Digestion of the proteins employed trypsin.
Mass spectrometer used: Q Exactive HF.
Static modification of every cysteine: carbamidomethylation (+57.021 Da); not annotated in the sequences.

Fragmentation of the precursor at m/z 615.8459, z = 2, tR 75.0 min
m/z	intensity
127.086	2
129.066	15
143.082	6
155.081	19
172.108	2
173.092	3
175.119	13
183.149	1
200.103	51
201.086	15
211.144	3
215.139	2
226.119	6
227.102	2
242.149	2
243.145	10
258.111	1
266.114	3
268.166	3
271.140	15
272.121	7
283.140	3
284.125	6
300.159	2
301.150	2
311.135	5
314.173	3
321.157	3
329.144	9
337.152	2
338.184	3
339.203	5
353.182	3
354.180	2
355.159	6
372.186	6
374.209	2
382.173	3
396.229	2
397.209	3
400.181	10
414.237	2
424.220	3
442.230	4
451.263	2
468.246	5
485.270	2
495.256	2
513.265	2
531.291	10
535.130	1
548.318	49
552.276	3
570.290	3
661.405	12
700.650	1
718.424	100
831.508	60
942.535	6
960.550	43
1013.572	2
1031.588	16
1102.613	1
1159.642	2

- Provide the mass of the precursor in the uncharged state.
  Neutral mass: 1229.677 Da; formula: (m/z − 1.00728) × 2.

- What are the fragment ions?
  175.119: y1 +R
338.184: y2 +Y
451.263: y3 +L
548.318: y4 +P
661.405: y5 +L
718.424: y6 +G
831.508: y7 +L
960.550: y8 +E
1031.588: y9 +A
1159.642: y11 +GA
129.066: b2 +AG
200.103: b3 +A
271.140: b4 +A
400.181: b5 +E
513.265: b6 +L
570.290: b7 +G
321.157: y2-NH3
531.291: y4-NH3
942.535: y8-H2O
1013.572: y9-H2O
382.173: b5-H2O
495.256: b6-H2O
552.276: b7-H2O
172.108: a3
243.145: a4
372.186: a5
485.270: a6
143.082: int(AA)
173.092: int(AE-CO)
183.149: int(LP-CO)
201.086: int(AE)
211.144: int(LP)
268.166: int(GLP)
314.173: int(AEL)
329.144: int(GAAE)
374.209: int(PLY)

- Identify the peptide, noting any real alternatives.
  AGAAELGLPLYR (prob. 0.99)

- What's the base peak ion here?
  m/z 718.424 represents y6, namely the last 6 residues (GLPLYR), charge 1+.

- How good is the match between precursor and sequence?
  m/z calculated: 615.8457. Resulting error: +0.3 ppm.